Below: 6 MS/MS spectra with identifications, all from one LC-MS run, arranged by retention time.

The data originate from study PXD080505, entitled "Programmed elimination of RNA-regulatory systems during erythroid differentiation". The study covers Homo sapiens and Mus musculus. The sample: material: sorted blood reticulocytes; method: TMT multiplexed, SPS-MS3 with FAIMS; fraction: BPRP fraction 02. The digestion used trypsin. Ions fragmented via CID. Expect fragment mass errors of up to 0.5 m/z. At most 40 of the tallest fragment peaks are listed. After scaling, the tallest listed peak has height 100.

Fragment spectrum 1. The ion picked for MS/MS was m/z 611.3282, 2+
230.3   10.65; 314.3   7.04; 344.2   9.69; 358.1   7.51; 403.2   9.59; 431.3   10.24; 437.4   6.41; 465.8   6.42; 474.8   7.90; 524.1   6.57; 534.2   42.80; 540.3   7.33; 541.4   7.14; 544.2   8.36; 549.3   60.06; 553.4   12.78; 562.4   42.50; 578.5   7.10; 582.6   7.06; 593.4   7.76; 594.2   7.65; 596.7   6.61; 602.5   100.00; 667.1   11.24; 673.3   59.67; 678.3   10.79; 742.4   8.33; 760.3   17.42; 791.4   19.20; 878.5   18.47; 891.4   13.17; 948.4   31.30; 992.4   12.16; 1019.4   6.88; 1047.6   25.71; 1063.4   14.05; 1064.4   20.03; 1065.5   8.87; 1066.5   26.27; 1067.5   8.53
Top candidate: (+229.16)-NSLESMGVR
How sure: 0.99
Precursor error: +2.6 ppm
Share of listed intensity explained: 58%
Labelled peaks: y5 (549.3); y6 (678.3); y7 (791.4); y8 (878.5); b1 (344.2); b2 (431.3); b3 (544.2); b4 (673.3); b5 (760.3); b6 (891.4); b7 (948.4); b8 (1047.6); y3-NH3 (314.3); b5-H2O (742.4); a2 (403.2); a8 (1019.4); prec-H2O(2+) (602.5)

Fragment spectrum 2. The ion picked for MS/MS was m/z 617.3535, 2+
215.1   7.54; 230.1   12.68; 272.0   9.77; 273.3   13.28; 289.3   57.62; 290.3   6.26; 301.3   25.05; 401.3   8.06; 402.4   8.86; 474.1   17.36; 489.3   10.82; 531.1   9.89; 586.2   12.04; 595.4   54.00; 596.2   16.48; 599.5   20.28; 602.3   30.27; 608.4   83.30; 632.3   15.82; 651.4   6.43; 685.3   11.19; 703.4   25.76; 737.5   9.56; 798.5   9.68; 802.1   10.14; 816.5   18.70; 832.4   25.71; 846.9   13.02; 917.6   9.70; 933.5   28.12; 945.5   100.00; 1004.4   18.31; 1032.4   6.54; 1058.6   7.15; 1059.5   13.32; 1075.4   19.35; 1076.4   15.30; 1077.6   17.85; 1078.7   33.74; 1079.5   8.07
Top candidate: (+229.16)-ATSLTLEGGR
How sure: 0.99
Precursor error: -0.2 ppm
Share of listed intensity explained: 58%
Labelled peaks: y3 (289.3); y6 (632.3); y8 (832.4); y9 (933.5); b1 (301.3); b3 (489.3); b4 (602.3); b5 (703.4); b6 (816.5); b7 (945.5); b9 (1059.5); y2-NH3 (215.1); b5-H2O (685.3); b6-H2O (798.5); a1 (273.3); prec-H2O(2+) (608.4)

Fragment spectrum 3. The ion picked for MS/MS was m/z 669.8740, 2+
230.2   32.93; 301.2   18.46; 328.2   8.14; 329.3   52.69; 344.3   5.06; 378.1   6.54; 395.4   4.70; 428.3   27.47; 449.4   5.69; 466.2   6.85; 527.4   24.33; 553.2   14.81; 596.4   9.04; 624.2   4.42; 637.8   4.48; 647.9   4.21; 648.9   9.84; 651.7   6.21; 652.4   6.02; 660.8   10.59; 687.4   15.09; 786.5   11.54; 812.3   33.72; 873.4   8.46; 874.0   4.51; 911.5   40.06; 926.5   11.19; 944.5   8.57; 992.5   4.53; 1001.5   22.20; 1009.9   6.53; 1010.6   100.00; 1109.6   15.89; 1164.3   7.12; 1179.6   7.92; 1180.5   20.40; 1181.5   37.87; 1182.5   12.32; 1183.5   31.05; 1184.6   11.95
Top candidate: (+229.16)-VVVC(+57.02)VSAGYR
How sure: 0.99
Precursor error: +0.4 ppm
Share of listed intensity explained: 64%
Labelled peaks: y3 (395.4); y4 (466.2); y5 (553.2); y6 (652.4); y7 (812.3); y8 (911.5); y9 (1010.6); b1 (329.3); b2 (428.3); b3 (527.4); b4 (687.4); b5 (786.5); b6 (873.4); b7 (944.5); b8 (1001.5); y3-NH3 (378.1); y9-H2O (992.5); b7-H2O (926.5); a1 (301.2); prec-H2O(2+) (660.8)

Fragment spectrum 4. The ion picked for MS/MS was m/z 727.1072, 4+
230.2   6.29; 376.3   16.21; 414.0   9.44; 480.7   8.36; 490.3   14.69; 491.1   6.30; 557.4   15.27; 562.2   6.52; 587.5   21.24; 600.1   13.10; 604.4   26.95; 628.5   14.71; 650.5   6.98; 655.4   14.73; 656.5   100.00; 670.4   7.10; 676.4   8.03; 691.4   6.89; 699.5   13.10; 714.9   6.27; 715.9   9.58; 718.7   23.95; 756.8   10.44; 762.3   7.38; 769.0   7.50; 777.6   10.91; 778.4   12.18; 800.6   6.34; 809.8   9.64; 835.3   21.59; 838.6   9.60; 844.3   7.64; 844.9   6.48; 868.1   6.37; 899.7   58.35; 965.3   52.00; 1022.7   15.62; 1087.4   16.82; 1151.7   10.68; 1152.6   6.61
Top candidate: (+229.16)-DIGMLNTSLHATANEMDEENNK(+229.16)
How sure: 0.99
Precursor error: -0.1 ppm
Share of listed intensity explained: 60%
Labelled peaks: y1 (376.3); y2 (490.3); y3 (604.4); y9(2+) (676.4); y11(2+) (762.3); b10(2+) (656.5); b13(2+) (778.4); b14(2+) (835.3); b15(2+) (899.7); b16(2+) (965.3); b17(2+) (1022.7); b18(2+) (1087.4); b19(2+) (1151.7); y5-H2O (844.3); b13-H2O(2+) (769.0); y2 isotope (491.1)

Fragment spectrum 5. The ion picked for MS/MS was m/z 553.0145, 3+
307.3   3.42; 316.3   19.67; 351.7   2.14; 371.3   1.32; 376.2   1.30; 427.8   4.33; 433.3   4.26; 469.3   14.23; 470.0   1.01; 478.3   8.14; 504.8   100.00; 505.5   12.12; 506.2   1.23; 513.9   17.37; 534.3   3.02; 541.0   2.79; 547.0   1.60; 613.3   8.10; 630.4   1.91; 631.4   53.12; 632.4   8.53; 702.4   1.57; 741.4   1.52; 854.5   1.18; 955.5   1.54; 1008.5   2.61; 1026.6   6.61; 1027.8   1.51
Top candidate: (+229.16)-AVEVLLTAPTGK(+229.16)
How sure: 0.99
Precursor error: -0.7 ppm
Share of listed intensity explained: 90%
Labelled peaks: y1 (376.2); y2 (433.3); y3 (534.3); y4 (631.4); y4(2+) (316.3); y5 (702.4); y5(2+) (351.7); b5 (741.4); b6 (854.5); b6(2+) (427.8); b7 (955.5); b7(2+) (478.3); b8 (1026.6); b8(2+) (513.9); b7-H2O(2+) (469.3); b8-H2O(2+) (504.8); y4-H2O or b10(2+) (613.3); y4 isotope (632.4); b8 isotope (1027.8)

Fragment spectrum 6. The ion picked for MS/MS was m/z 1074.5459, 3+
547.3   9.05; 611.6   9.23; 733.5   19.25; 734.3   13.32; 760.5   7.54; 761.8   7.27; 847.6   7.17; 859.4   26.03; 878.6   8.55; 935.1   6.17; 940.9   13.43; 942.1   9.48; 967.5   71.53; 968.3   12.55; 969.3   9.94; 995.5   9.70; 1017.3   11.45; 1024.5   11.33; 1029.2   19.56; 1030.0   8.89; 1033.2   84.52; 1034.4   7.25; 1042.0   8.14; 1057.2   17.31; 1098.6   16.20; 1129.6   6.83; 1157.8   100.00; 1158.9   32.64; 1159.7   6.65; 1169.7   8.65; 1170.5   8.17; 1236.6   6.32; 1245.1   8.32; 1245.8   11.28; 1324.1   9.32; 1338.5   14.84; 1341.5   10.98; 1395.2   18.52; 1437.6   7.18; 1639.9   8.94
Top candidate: (+229.16)-C(+57.02)ELQVGLQPGQAEQLTASDPHWLTTGR
How sure: 0.90
Precursor error: +0.6 ppm
Share of listed intensity explained: 67%
Labelled peaks: y5 (547.3); y6 (733.5); y8 (967.5); y10 (1169.7); y12 (1341.5); y19(2+) (1033.2); b4 (760.5); b5 (859.4); b8 (1157.8); b13 (1639.9); b15(2+) (940.9); b21(2+) (1245.1); b22(2+) (1338.5); y13-NH3 (1437.6); y15-H2O(2+) (847.6); a8 (1129.6); y19-NH3(2+) or y19-H2O(2+) (1024.5); y8 isotope (968.3); b8 isotope (1158.9)